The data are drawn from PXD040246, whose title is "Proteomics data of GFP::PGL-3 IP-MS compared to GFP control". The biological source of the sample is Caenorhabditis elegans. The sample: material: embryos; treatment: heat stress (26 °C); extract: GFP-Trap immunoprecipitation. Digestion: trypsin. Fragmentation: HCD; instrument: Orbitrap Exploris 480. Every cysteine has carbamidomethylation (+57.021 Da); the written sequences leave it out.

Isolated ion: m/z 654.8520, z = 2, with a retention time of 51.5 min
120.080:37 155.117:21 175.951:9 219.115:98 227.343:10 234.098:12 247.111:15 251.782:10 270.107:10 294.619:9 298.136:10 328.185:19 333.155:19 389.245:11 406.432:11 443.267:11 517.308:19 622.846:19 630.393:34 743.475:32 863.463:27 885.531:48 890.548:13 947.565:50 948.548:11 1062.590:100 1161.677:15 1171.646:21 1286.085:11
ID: M[Oxidation]VDGFILQTLR
Reliability: confident
PTMs: oxidation on M1 | Formula: C58H97N15O17S | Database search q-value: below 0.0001 | Species: Caenorhabditis elegans | Neutral mass: 1307.689 Da | Order taken from the database: M1-V2, Q8-R11
Fragment matches:
* 120.08 = Imm-F
* 219.12 = a2
* 247.11 = b2
* 517.31 = y4
* 630.39 = y5
* 743.48 = y6
* 890.55 = y7
* 947.57 = y8
* 1062.59 = y9